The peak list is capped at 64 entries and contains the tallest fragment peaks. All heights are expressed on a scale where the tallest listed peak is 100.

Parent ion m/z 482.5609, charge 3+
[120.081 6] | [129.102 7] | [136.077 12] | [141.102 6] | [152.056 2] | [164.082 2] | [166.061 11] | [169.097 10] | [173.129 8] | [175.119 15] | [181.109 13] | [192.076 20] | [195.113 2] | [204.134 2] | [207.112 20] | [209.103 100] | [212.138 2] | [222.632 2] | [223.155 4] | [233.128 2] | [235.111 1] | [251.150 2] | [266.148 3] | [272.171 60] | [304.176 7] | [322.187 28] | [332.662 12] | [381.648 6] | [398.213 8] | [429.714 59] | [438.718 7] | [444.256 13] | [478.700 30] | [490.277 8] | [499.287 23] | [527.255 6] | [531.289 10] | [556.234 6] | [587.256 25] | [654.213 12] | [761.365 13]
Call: AHIPAPPHEGS[+79.9663]PR
Probability: 99%
Other possibilities: none
Mods: phosphorylation on S11
Chemical formula: C60H93N20O20P
Calculated mass: 1444.6613 Da
Error: -0.3 ppm
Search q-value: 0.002
Species: Homo sapiens
Order taken from the database: A1-H2, P4-A5, H8-S11
Assignments: 141.102 PA-CO internal; 169.097 PA internal; 175.119 y1; 181.109 a2; 195.113 PP internal; 209.103 b2; 223.155 HI-CO internal; 251.150 HI internal; 266.148 PAP internal; 272.171 y2; 304.176 b3-H2O; 322.187 b3; 332.662 y6-H3PO4^2; 381.648 y6^2; 398.213 y4-H3PO4; 429.714 y8-H3PO4^2; 478.700 y8^2; 490.277 b5; 527.255 y5-H3PO4; 761.365 y7-H3PO4

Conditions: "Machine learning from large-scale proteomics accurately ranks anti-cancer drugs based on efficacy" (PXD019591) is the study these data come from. The sample analysed here came from Homo sapiens. Conditions of this sample: material: cancer cell line. Protein cleavage by trypsin. Data acquired on Q Exactive Plus.